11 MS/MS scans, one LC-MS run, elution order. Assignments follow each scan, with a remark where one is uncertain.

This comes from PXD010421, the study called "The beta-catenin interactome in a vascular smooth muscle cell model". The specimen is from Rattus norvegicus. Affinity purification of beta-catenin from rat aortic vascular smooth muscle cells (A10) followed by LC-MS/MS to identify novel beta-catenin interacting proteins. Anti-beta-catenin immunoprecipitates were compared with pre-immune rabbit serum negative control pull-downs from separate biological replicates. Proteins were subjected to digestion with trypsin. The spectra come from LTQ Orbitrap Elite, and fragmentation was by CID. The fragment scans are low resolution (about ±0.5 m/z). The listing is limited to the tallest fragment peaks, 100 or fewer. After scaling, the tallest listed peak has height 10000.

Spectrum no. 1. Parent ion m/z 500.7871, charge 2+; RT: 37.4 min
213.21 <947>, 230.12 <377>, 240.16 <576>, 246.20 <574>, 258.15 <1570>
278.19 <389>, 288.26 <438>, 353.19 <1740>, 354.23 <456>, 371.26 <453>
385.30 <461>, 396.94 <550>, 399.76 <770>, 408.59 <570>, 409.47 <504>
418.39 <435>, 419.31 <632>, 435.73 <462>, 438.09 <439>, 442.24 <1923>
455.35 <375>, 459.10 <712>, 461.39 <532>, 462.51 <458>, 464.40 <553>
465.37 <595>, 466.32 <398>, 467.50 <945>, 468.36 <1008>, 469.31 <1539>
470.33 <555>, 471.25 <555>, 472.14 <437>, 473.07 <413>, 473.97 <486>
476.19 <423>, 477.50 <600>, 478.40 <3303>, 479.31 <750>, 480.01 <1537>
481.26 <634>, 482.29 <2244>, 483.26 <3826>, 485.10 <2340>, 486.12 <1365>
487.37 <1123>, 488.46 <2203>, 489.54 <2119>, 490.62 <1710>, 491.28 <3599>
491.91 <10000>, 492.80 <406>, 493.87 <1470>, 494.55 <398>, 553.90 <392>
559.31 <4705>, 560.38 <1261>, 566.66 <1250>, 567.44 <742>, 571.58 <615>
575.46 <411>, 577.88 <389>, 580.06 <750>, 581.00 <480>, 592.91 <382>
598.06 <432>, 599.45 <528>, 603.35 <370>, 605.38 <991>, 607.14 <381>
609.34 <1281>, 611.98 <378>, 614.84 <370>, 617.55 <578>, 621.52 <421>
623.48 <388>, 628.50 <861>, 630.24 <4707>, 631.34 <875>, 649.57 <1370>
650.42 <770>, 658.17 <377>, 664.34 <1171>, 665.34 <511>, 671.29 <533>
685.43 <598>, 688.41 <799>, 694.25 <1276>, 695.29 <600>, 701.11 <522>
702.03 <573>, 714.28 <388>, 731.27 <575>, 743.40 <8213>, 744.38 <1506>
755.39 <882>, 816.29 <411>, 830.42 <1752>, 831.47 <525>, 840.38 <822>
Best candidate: [+57.0215]-LSLAPTDVK, medium, 75%
What each peak is: a(2) (230.12), b(2)-18 (240.16), y(2) (246.20), b(2) (258.15), b(3)-18 (353.19), b(3)-18 13C (354.23), b(3) (371.26), b(4) (442.24), parent-18^2 (491.91), y(5) (559.31), y(5) 13C (560.38), y(6) (630.24), y(6) 13C (631.34), y(7) (743.40), y(7) 13C (744.38), b(7) (755.39), y(8) (830.42), y(8) 13C (831.47)

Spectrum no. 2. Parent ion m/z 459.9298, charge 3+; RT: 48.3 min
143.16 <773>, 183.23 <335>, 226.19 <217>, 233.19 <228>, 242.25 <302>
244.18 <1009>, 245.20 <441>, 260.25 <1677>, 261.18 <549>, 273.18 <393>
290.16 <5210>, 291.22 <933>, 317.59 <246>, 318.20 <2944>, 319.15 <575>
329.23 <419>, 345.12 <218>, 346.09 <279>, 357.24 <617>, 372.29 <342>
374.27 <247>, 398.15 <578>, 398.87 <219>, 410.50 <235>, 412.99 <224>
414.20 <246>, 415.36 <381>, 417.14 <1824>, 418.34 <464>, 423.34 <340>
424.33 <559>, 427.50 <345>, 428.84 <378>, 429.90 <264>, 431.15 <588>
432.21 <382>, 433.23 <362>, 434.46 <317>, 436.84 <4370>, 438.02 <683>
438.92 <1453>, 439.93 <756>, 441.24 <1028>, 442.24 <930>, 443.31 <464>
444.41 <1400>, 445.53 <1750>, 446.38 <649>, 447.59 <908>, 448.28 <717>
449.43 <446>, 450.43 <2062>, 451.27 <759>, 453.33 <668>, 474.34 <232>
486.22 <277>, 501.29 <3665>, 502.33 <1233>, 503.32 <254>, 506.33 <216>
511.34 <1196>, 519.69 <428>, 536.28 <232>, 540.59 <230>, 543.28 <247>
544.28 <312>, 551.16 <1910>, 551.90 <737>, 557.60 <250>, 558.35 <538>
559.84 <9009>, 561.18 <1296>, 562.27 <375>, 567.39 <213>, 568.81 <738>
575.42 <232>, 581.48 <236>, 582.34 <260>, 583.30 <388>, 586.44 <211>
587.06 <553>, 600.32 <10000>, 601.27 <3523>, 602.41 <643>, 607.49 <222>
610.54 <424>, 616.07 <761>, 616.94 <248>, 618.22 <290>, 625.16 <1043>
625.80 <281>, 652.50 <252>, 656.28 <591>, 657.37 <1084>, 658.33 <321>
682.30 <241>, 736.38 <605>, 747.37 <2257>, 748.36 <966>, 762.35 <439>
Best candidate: unidentified

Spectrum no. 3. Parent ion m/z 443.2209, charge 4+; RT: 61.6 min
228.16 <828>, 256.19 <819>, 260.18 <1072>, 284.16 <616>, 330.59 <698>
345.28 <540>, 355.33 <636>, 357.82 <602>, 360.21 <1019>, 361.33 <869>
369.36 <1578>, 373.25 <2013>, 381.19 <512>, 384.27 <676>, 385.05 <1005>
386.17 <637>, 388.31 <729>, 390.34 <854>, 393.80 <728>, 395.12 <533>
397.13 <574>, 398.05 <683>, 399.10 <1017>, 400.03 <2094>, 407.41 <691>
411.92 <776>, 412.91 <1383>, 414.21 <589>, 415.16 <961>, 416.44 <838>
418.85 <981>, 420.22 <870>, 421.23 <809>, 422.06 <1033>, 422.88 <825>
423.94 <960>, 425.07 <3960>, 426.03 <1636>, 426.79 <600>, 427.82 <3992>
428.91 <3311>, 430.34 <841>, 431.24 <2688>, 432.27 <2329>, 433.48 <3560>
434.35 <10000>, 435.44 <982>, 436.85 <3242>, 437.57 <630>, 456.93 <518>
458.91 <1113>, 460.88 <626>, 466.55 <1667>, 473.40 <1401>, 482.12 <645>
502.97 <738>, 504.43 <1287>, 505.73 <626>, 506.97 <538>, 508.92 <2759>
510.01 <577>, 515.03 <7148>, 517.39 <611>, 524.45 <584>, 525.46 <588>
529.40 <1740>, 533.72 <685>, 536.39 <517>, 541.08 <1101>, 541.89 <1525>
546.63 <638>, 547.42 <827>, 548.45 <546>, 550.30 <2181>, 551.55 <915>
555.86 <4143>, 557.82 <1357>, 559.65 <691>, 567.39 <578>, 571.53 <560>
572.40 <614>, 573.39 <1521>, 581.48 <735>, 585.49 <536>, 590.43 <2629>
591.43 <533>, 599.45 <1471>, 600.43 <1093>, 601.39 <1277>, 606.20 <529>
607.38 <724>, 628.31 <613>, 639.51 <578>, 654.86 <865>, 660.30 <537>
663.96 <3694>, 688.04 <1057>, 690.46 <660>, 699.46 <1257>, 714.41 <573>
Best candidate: no confident match

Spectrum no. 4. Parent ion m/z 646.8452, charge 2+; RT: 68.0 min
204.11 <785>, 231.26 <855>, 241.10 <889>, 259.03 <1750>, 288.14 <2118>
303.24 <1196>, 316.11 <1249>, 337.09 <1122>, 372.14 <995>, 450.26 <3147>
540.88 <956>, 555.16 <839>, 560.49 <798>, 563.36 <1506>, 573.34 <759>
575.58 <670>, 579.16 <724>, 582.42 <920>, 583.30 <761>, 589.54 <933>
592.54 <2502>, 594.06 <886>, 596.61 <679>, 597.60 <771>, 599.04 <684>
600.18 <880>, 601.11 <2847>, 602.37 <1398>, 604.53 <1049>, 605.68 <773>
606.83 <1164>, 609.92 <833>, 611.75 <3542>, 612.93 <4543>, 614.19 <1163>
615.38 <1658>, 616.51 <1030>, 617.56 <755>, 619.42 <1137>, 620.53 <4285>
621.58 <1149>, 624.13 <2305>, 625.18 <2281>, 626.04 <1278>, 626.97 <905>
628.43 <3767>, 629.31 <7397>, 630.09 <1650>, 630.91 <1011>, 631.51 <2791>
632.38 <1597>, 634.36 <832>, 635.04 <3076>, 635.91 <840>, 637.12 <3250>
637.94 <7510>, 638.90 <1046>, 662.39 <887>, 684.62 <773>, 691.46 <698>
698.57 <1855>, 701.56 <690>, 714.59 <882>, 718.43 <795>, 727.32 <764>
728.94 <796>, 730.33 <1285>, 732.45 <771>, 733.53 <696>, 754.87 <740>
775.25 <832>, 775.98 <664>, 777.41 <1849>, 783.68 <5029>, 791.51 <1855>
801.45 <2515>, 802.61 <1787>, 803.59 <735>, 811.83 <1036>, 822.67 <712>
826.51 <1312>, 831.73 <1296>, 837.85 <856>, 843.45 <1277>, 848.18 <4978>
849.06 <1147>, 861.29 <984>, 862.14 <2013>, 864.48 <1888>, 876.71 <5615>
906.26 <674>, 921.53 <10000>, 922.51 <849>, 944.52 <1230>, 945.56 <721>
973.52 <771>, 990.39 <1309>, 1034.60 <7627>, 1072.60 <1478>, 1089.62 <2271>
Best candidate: [+57.0215]-NSLGSDVLFVGK, low, 55%
What each peak is: y(2) (204.11), b(2)-18 (241.10), b(2) (259.03), y(3) (303.24), b(3) (372.14), y(4) (450.26), y(5) (563.36), parent-18^2 (637.94), y(6) (662.39), b(7) (730.33), y(7) (777.41), b(8) (843.45), y(8) (864.48), y(9) (921.53), y(9) 13C (922.51), b(9)-17 (973.52), y(10) (1034.60), b(10) (1089.62)

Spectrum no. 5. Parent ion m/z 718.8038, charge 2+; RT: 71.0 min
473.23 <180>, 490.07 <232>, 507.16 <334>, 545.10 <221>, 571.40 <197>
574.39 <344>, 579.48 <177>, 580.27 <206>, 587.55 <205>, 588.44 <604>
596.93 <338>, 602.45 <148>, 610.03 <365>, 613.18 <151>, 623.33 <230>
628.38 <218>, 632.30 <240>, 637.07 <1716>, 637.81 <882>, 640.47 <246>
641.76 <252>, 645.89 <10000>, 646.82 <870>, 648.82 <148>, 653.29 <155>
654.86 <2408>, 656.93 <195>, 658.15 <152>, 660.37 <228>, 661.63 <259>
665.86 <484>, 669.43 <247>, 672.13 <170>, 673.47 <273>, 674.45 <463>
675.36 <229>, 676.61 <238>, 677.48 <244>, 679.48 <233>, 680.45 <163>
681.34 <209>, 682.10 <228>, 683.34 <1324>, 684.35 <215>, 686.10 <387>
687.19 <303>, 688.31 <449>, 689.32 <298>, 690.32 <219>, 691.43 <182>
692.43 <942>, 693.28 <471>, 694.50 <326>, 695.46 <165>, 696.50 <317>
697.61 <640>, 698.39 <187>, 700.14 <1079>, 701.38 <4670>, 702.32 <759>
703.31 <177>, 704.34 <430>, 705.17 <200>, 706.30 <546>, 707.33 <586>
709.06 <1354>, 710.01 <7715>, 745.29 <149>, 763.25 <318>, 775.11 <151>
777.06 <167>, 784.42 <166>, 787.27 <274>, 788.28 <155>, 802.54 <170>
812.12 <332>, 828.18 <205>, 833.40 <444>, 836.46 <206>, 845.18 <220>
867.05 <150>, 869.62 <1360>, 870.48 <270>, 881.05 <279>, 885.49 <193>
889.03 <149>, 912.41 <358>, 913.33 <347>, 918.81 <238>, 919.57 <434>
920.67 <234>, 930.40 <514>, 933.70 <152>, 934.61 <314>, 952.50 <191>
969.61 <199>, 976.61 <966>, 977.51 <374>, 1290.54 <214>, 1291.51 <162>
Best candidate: NYNDELQFLDK plus a calcium ion in place of two protons (+37.947 Da), site not determined, very low, 35%
What each peak is: b(4)-17 (490.07), b(4) (507.16), y(5)-18 (632.30), parent-18^2 (710.01), b(6) (787.27), b(6) 13C (788.28), y(7)-18 (912.41), y(7) (930.40), b(10) (1290.54), b(10) 13C (1291.51)

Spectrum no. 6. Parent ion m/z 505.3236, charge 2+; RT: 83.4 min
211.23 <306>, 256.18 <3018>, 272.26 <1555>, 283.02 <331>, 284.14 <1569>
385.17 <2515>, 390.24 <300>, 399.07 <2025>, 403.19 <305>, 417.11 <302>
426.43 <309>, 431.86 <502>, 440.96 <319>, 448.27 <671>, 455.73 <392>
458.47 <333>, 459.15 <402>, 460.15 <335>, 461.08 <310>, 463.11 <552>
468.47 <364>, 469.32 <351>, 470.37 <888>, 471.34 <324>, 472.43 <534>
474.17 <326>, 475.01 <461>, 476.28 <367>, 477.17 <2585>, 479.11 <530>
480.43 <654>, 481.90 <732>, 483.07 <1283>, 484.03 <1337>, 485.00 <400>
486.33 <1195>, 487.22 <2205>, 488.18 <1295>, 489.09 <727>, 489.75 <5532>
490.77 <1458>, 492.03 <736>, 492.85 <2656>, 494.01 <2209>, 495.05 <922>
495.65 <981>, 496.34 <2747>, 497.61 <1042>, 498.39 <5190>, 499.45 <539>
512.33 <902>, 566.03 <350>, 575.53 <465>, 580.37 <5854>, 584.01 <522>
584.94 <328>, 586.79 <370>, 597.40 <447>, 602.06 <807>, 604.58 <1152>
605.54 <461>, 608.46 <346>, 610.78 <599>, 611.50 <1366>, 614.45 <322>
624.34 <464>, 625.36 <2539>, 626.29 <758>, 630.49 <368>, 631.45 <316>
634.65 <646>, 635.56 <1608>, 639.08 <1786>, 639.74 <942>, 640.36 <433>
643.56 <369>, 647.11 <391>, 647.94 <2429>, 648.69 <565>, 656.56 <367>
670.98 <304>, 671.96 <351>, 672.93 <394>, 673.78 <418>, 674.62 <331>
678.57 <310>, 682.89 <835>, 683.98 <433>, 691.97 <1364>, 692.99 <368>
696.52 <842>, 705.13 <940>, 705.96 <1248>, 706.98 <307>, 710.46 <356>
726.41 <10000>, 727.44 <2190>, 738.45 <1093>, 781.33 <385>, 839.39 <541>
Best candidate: [+57.0215]-IIDLIIPR, fairly high, 85%
Elemental formula: C47H84N12O12
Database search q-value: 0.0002
What each peak is: a(2) (256.18), y(2) (272.26), b(2) (284.14), y(3) (385.17), b(3) (399.07), parent-18^2 (496.34), y(4) (498.39), y(4) 13C (499.45), b(4) (512.33), y(5) (611.50), b(5) (625.36), b(5) 13C (626.29), y(6) (726.41), y(6) 13C (727.44), b(6) (738.45)

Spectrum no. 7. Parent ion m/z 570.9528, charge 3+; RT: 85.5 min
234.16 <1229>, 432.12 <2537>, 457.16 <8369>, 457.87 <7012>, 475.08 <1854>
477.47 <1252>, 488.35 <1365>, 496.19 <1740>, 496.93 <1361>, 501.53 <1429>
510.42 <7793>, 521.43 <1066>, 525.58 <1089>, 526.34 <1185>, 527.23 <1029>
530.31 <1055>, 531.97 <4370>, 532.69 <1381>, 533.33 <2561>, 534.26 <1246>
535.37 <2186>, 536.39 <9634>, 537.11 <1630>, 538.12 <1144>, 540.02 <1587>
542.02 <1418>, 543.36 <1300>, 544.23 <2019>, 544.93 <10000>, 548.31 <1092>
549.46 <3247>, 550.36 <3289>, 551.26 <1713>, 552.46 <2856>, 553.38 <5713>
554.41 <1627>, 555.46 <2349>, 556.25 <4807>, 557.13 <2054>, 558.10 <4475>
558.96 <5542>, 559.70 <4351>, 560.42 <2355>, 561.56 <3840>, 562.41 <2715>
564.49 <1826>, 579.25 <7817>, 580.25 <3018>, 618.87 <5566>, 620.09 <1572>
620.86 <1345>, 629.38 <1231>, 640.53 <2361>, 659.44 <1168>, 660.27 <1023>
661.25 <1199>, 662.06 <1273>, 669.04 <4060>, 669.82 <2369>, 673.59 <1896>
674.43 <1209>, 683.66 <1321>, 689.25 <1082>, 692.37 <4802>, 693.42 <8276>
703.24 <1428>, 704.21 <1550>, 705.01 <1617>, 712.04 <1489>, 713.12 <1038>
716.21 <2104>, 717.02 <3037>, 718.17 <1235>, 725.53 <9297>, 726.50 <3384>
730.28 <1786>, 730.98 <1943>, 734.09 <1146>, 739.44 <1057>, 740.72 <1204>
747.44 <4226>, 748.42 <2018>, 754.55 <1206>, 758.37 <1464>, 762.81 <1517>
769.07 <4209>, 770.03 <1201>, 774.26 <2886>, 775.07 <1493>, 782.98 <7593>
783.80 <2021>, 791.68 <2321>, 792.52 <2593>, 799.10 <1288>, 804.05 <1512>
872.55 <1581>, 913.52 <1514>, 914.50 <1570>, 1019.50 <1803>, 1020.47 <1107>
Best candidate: none found

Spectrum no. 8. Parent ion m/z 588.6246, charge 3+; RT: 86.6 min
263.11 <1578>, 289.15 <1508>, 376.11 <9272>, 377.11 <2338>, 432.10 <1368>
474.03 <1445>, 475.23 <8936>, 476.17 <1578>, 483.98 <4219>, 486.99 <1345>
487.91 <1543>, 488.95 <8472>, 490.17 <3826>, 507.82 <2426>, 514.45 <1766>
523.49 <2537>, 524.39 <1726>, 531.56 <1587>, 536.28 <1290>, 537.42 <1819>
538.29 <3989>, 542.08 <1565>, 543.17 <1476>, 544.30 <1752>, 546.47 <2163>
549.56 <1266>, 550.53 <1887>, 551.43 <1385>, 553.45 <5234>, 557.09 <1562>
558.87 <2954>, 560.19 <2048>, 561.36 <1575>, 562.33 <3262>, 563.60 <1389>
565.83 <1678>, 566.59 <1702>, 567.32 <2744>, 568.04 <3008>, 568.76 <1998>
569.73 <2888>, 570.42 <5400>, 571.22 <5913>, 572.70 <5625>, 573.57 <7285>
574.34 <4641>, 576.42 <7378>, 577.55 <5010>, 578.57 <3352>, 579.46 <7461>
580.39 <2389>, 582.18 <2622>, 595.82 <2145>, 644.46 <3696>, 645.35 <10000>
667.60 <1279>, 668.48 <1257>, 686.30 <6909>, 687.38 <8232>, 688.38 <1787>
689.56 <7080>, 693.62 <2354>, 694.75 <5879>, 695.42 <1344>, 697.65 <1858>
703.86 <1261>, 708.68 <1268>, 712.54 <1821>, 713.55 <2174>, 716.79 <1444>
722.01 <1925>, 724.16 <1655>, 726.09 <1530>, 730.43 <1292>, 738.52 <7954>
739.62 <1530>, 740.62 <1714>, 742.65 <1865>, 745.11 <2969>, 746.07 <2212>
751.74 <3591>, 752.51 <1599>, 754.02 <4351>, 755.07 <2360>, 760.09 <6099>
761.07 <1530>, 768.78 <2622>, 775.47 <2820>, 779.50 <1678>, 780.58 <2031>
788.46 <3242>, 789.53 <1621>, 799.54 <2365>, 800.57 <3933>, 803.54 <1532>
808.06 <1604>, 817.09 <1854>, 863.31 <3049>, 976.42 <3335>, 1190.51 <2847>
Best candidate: [+57.0215]-GFGTDEQAIVDVVSNR, low, 50%; or GFGTDE[+57.0215]QAIVDVVSNR, very low, 10%; or GFGTD[+57.0215]EQAIVDVVSNR, very low, 10%
The site of the modification is ambiguous.
What each peak is under the best match: y(2) (289.15), y(3) (376.11), y(3) 13C (377.11), b(8)^2 (432.10), y(4) (475.23), y(4) 13C (476.17), y(9)^2 (486.99), b(9)^2 (488.95), b(10)^2 (538.29), b(11)^2 (595.82), b(12)^2 (645.35), y(6) (689.56), b(13)^2 (694.75), b(14)^2 (738.52), y(14)^2 (751.74), y(7) (788.46), y(7) 13C (789.53), b(8) (863.31), b(9) (976.42), b(11) (1190.51)

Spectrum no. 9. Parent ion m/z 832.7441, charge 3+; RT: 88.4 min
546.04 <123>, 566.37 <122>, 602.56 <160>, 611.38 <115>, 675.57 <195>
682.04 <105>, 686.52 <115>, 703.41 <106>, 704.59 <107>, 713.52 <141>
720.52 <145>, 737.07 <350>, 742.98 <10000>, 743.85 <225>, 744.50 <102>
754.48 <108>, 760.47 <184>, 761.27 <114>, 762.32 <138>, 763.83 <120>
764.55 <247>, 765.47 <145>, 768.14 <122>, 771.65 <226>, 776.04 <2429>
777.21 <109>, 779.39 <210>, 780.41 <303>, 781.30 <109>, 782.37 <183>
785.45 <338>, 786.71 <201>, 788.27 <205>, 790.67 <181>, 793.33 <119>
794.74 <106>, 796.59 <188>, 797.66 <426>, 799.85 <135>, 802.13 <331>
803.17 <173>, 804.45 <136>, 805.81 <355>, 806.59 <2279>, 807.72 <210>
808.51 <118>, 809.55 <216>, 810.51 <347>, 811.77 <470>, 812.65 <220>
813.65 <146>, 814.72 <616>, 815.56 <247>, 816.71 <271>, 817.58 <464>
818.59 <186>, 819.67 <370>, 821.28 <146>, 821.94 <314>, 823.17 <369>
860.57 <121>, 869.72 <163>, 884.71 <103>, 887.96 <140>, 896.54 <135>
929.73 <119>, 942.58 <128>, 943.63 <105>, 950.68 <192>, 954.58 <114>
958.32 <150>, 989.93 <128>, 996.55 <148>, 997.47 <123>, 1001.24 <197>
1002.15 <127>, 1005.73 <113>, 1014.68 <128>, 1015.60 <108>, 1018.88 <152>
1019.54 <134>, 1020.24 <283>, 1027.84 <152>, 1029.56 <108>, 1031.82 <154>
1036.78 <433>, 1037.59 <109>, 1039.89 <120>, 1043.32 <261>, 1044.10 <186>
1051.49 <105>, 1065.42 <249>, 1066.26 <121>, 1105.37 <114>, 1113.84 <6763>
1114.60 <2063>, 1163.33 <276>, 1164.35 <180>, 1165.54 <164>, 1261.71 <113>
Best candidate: unknown

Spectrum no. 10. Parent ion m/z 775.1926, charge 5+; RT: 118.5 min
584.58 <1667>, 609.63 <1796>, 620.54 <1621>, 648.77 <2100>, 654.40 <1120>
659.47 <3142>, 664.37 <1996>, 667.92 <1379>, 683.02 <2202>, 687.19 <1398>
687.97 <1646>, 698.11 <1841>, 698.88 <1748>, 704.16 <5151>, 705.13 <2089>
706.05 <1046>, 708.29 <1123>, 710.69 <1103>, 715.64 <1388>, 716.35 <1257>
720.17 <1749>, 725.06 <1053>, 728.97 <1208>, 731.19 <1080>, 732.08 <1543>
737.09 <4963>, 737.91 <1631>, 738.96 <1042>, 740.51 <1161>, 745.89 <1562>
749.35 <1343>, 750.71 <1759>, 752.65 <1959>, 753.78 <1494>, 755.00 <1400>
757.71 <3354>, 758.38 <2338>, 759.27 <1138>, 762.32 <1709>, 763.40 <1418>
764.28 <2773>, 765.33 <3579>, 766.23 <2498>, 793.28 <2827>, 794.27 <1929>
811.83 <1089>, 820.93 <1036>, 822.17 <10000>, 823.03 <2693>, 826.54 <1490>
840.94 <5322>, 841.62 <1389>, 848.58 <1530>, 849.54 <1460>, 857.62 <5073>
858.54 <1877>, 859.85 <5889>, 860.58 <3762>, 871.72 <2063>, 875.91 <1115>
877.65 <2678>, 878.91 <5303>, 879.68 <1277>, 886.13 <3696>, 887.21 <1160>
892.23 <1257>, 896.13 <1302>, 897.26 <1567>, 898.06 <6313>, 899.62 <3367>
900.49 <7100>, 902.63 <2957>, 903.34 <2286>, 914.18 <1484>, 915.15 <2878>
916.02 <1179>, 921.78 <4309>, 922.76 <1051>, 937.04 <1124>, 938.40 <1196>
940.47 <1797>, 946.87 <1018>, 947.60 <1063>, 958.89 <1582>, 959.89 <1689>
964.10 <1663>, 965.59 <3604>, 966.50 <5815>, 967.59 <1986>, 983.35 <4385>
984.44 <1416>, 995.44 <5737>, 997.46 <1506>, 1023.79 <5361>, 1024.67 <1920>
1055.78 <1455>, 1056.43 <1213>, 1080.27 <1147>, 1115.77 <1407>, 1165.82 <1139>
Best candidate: DYIHINIGALELSANHNILQIVDVC[+57.0215]H[+57.0215]DVEKDEK, very low, 10%; or [+57.0215]-DYIHINIGALELSANHNILQIVDVC[+57.0215]HDVEKDEK, very low, 10%; or DYIHINIGALELSANHNILQIVDVC[+57.0215]HDVE[+57.0215]KDEK, very low, 10%; or DYIHINIGALELSANHNILQIVDVC[+57.0215]HDVEKD[+57.0215]EK, very low, 10%
The site of the modification is ambiguous.
What each peak is under the best match: y(21)^3 (840.94), y(14)^2 or b(24)^3 (886.13), y(23)^3 (921.78), b(18)^2 (995.44), b(9) (997.46), y(8) (1056.43)

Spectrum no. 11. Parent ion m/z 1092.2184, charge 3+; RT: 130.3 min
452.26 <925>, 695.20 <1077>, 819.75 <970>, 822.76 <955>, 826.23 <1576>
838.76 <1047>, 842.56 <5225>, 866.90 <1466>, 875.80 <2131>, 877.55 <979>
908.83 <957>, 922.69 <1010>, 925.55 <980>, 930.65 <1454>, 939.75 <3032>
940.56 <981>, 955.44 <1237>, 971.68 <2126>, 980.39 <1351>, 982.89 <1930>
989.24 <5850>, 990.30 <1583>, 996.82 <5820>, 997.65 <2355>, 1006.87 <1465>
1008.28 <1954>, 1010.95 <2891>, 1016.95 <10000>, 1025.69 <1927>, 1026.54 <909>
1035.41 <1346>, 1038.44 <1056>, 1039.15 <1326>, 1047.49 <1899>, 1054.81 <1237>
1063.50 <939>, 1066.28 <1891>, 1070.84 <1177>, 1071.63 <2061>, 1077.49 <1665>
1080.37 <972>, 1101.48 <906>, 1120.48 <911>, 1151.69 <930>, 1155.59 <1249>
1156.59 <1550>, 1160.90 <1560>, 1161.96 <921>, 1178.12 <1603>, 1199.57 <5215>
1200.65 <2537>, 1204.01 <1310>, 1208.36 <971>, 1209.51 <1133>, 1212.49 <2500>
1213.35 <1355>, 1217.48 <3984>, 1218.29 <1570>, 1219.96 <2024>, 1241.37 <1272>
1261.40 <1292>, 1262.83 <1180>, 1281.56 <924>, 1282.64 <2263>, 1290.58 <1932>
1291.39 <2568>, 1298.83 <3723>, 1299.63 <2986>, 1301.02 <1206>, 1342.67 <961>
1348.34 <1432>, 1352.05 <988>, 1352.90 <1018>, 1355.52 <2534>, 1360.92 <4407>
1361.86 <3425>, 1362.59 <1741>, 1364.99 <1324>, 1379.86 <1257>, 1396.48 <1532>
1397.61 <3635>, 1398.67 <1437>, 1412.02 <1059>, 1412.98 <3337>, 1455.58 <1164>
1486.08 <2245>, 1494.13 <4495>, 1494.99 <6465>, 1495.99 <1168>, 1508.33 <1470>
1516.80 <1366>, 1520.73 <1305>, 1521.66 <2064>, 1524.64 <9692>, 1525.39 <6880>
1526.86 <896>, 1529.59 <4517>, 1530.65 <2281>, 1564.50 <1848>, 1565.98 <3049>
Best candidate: [+57.0215]-GLPQLGTLGAGNHYAEIQVVDEIFNEYAAK, low, 45%; or GLPQLGTLGAGNH[+57.0215]YAEIQVVDEIFNEYAAK, very low, 15%; or GLPQLGTLGAGNHYAE[+57.0215]IQVVDEIFNEYAAK, very low, 5%
The site of the modification is ambiguous.
What each peak is under the best match: y(4) (452.26), y(6) (695.20), y(7) (842.56), b(18)^2 (939.75), y(8) (955.44), b(19)^2 (989.24), y(28)^3 (1016.95), y(20)^2 (1155.59), b(22)^2 (1160.90), y(10) (1199.57), y(10) 13C (1200.65), b(23)^2 (1217.48), y(11)-17 or b(24)-18^2 (1281.56), b(24)^2 (1290.58), y(11) (1298.83), y(12) (1397.61), y(12) 13C (1398.67), y(26)^2 or b(26)^2 (1412.02), b(27)^2 (1494.13), y(28)^2 (1524.64), b(28)^2 (1529.59)